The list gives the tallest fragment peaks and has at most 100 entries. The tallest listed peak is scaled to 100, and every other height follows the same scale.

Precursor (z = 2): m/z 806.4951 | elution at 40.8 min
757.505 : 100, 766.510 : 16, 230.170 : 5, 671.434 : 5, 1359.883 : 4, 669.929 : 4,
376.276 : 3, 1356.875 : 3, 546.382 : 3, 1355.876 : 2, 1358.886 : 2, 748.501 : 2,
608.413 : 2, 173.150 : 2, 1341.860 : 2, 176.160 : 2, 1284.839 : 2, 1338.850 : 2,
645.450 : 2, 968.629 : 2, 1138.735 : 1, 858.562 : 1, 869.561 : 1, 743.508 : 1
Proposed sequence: [TMT6plex]-S[Phospho]K[TMT6plex]GGVVGIK[TMT6plex]
Est. probability: 99%
Other contenders: -
Elemental formula: C61[13C]12H130N14[15N]3O20P | Theoretical neutral mass: 1610.9729 Da | Error: +1.7 ppm | Precursor neutral mass: 1610.976 Da | Stretches of unproven order: G3-V5, G7-I8
What each peak is: 230.170 [tag ion], 376.276 [y1], 546.382 [y3], 608.413 [y8++], 645.450 [y4], 757.505 [precursor-H3PO4++], 858.562 [y7], 869.561 [b5-H3PO4], 968.629 [b6-H3PO4], 1138.735 [b8-H3PO4]

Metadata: Taxonomy: Mus musculus. Sample details: strain: C57BL/6J; material: quadriceps muscle; extract: TiO2 phosphopeptide enrichment (acetyl-lysine flow-through); sex: male; mixed groups: young, aged, aged + Corylin, pooled reference. Proteins were digested with trypsin. MS/MS acquired on Orbitrap Fusion Lumos.